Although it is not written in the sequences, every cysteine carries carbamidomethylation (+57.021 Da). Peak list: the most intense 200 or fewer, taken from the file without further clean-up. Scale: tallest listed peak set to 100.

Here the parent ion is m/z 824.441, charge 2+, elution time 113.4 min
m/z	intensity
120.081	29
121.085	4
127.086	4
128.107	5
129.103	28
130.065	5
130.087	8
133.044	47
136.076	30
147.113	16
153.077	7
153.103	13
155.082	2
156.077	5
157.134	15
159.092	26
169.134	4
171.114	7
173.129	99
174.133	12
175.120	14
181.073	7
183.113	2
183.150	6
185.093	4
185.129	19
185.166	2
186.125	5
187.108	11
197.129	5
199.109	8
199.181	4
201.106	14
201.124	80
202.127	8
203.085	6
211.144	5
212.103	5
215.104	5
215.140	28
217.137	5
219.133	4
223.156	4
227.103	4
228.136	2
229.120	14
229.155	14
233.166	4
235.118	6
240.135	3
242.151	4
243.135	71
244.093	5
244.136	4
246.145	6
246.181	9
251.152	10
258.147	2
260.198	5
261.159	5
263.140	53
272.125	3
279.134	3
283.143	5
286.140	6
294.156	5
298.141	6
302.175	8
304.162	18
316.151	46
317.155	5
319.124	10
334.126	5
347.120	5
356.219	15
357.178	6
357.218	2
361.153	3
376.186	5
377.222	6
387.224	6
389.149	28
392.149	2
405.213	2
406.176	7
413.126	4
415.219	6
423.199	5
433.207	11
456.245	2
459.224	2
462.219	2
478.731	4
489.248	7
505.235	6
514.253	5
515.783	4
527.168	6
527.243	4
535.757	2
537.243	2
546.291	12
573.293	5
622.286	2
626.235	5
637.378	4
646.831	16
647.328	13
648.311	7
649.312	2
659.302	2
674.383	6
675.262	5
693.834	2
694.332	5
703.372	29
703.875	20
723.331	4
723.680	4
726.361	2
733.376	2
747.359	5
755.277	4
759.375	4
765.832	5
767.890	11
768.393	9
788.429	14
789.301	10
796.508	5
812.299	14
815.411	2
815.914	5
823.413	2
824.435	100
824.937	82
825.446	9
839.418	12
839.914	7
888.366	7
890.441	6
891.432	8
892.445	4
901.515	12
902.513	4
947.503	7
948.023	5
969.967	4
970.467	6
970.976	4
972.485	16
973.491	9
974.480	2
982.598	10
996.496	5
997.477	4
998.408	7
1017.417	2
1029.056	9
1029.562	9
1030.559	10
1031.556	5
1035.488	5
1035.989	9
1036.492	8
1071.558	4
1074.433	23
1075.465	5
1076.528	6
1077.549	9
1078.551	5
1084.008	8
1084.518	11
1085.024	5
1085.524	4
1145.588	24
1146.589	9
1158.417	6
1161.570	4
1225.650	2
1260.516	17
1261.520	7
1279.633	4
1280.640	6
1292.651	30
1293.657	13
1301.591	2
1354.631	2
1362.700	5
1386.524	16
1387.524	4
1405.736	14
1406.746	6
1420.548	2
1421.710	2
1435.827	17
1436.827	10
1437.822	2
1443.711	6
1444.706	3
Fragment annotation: 175.120 is y1+ +R; 304.162 is y2+ +E; 433.207 is y3+ +E; 546.291 is y4+ +L; 674.383 is y5+ +K; 788.429 is y6+ +N; 901.515 is y7+ +L; 1030.559 is y8+ +E; 515.783 is y8++; 1145.588 is y9+ +D; 573.293 is y9++; 1292.651 is y10+ +F; 646.831 is y10++; 1405.736 is y11+ +I; 703.372 is y11++; 767.890 is y12++ +E; 243.135 is b2+ +IE; 356.219 is b3+ +I; 747.359 is b6+ +FDE; 974.480 is b8+ +LN; 759.375 is y12-NH3++; 215.140 is a2+; 824.435 is prec++; 357.178 is internal-ELN; 376.186 is internal-IFD; 392.149 is internal-FDE; 505.235 is internal-EIFD; 120.081 is Imm-F; 121.085 is Imm-F M+1; 244.136 is b2+ M+1; 647.328 is y10++ M+1; 703.875 is y11++ M+1; 768.393 is y12++ M+1; 824.937 is prec++ M+1; 902.513 is y7+ M+1; 1031.556 is y8+ M+1; 1146.589 is y9+ M+1; 1293.657 is y10+ M+1; 1406.746 is y11+ M+1
Best match: IEIFDELNKLEER (very high, 99%)
Modified residues: none
Chemical formula: C73H118N18O25
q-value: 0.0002
Source protein: Uncharacterized protein (NEMVEDRAFT_v1g246748, A7SQE6)
Protein positions: 304-316
Measured neutral mass: 1646.867 Da
Order taken from the database: none

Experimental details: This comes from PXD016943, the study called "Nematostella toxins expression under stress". The analysed material came from Nematostella vectensis. Experimental condition: material: whole polyps (3 females pooled); strain: North Carolina population; treatment: control (20 °C, normal conditions). Peptides were generated by digestion with trypsin. Mass spectrometer: Q Exactive. Fragmentation method: HCD.